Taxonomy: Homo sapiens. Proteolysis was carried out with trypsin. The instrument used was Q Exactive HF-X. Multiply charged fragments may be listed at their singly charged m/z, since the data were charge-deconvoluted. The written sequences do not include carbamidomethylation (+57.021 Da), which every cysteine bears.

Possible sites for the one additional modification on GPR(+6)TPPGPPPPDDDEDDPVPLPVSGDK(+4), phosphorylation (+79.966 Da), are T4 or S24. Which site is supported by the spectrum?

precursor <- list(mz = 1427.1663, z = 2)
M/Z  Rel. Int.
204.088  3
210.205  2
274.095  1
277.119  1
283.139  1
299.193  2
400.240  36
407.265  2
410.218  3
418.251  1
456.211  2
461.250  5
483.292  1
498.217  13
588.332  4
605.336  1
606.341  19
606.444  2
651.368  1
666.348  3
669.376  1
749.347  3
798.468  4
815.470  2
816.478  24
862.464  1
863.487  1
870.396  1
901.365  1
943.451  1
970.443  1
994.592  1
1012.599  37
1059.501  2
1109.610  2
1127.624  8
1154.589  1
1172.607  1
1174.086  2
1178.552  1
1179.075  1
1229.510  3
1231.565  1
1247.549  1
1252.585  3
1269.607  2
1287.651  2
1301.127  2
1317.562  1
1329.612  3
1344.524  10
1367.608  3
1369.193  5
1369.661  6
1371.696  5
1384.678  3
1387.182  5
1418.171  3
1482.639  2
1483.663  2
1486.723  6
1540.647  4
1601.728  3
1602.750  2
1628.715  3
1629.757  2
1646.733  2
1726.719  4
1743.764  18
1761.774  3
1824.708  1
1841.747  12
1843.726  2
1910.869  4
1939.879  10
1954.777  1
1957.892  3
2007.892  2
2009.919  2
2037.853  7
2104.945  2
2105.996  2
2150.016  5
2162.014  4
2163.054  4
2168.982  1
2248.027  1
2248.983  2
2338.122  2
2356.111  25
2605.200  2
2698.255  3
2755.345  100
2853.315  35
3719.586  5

T4 carries the modification: GPR(+6)T(ph)PPGPPPPDDDEDDPVPLPVSGDK(+4). Fits T4, not S24: y(8)+ at 816.478, y(10)+ at 1012.599 and y(23)+ at 2356.111.

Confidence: 99%
Assigned peaks:
mz,ion
410.218,y(4)+
606.341,y(6)+
816.478,y(8)+
1012.599,y(10)+
1127.624,y(11)+
1371.696,y(13)+
1486.723,y(14)+
1910.869,y(18)+
2162.014,y(21)+
2356.111,y(23)+
1178.552,y(23)++
498.217,b(4)+
749.347,b(7)+
943.451,b(9)+
1252.585,b(12)+
1367.608,b(13)+
1482.639,b(14)+
1726.719,b(16)+
1841.747,b(17)+
2037.853,b(19)+
588.332,y(6)-H2O+
798.468,y(8)-H2O+
994.592,y(10)-H2O+
1109.610,y(11)-H2O+
2338.122,y(23)-H2O+
299.193,b(3)-H2O+
400.240,b(4)-H3PO4+
651.368,b(7)-H3PO4+
1628.715,b(16)-H3PO4+
1743.764,b(17)-H3PO4+
1824.708,b(17)-NH3+
1939.879,b(19)-H3PO4+
970.443,b(19)-H3PO4++
2150.016,b(21)-H3PO4+
2605.200,b(26)-H3PO4+
1418.171,p-H2O++
2853.315,p+
407.265,PVPL internal
456.211,PVSGD internal